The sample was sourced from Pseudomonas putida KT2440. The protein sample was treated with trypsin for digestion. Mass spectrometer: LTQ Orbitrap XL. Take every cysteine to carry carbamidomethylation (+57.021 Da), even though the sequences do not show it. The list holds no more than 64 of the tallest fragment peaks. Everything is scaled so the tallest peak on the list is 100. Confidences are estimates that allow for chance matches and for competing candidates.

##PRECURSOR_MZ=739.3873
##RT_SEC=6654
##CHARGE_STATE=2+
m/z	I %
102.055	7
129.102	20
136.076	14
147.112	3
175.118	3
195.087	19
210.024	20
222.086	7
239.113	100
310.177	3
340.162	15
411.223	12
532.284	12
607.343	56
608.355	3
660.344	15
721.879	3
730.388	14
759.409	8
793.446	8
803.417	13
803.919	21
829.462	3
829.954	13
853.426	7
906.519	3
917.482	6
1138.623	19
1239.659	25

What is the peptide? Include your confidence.
THTTMISVPVTYK
Estimated confidence: 99%

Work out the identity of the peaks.
147.112 (y_1) | 310.177 (y_2) | 411.223 (y_3) | 607.343 (y_5) | 793.446 (y_7) | 906.519 (y_8) | 1138.623 (y_10) | 1239.659 (y_11) | 239.113 (b_2) | 340.162 (b_3) | 129.102 (y_1-H2O) | 853.426 (b_8-H2O) | 730.388 (prec-H2O^2) | 136.076 (imm Y)